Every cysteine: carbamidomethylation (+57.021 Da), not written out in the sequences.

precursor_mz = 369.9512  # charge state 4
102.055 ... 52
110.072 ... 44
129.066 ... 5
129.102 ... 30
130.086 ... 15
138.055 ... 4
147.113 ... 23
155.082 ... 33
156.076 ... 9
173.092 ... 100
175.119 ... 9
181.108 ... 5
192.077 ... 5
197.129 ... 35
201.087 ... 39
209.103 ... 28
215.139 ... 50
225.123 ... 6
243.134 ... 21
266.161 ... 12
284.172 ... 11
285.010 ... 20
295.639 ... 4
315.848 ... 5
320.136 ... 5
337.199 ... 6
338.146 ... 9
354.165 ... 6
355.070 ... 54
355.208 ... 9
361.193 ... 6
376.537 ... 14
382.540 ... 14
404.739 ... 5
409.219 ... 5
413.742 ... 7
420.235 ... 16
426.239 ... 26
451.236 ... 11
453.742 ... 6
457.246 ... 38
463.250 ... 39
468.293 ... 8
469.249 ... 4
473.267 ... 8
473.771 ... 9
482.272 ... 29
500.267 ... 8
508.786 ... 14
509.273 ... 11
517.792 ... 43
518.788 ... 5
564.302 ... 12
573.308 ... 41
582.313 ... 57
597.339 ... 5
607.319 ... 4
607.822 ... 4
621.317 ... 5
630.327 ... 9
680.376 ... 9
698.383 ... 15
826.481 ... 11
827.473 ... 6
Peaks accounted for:
- 102.055: imm E
- 110.072: imm H
- 129.102: y1-H2O
- 130.086: y1-NH3
- 147.113: y1
- 173.092: a2
- 181.108: int AH-CO
- 201.087: b2
- 209.103: int AH
- 215.139: int EI-CO
- 225.123: int EI-H2O
- 243.134: int EI
- 266.161: y2-H2O
- 284.172: y2
- 320.136: int EAH-H2O
- 337.199: y3-H2O
- 338.146: int EAH
- 355.208: y3
- 404.739: y7-H2O 2+
- 413.742: y7 2+
- 426.239: y11 3+
- 468.293: y4
- 469.249: y12 3+
- 473.267: y8-H2O 2+
- 473.771: y8-H2O 2+ 13C
- 482.272: y8 2+
- 508.786: y9-H2O 2+
- 509.273: y9-NH3 2+
- 517.792: y9 2+
- 573.308: y10-H2O 2+
- 582.313: y10 2+
- 597.339: y5
- 680.376: y6-H2O
- 698.383: y6
- 826.481: y7
Candidates:
1) AEIEAHKTELAHK (prob. 99%)
Modified residues: none
Mass error: +1.7 ppm
Matched intensity: 66%
Backbone bonds with an ion: 12 of 12
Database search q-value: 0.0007
Source protein: Uncharacterized protein (WBGene00098367, A0A2A6C6W1)
Protein positions: 1550-1562
Taxon: Pristionchus pacificus
Observed mass: 1475.776 Da
Residues whose order the peaks leave open: none

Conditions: Species in the dataset: Caenorhabditis briggsae and Pristionchus pacificus. Conditions of this sample: material: whole animals (gravid adults); genotype: wild type; treatment: IgG control (rabbit IgG); time: adult; extract: immunoprecipitation. Protein cleavage by trypsin. Instrument used: Q Exactive Plus. Fragmentation used: HCD.